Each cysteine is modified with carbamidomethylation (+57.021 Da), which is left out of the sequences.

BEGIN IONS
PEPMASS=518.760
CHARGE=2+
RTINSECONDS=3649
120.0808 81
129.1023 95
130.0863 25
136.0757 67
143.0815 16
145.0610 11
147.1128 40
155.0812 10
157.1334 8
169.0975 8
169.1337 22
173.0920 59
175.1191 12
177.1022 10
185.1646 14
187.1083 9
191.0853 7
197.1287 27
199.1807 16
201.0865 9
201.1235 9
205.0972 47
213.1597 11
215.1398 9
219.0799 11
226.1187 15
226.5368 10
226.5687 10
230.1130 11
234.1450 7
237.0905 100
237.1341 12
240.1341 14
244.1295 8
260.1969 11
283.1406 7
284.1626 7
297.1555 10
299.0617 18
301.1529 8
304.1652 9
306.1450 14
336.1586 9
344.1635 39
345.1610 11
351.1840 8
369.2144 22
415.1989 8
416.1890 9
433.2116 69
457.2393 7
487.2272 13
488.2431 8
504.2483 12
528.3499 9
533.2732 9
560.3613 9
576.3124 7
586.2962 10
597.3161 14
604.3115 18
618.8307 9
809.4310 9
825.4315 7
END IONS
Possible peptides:
  FGVSAAAPVM[Oxidation]A, probability 0.99
Elemental formula: C46H73N11O14S; Calculated monoisotopic mass: 1035.5059 Da; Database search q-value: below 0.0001; Source protein: Large ribosomal subunit protein bL12 (rplL, H9UF10)
Assignments:
ion	m/z
y2	237.0905
F immonium	120.0808
y4	433.2116
y2-CH4SO	173.0920
b2	205.0972
internal PVM[Oxidation]	344.1635
y4-CH4SO	369.2144
b7	604.3115
internal GVS-H2O	226.1187
internal AAP	240.1341
y5	504.2483
y2-H2O	219.0799
internal SAA	230.1130
a2	177.1022
b7-H2O	586.2962
y3	336.1586
b3	304.1652
b6	533.2732
internal GVS	244.1295
internal SAAA	301.1529
y4-H2O	415.1989
a7	576.3124

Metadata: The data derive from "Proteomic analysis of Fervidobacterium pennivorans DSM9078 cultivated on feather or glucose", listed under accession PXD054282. Sample organism: Fervidobacterium pennivorans DSM 9078. Conditions of this sample: strain: DSM 9078; genome: CP003260. Proteins were cut into peptides with trypsin. The spectra were recorded on Orbitrap Exploris 480.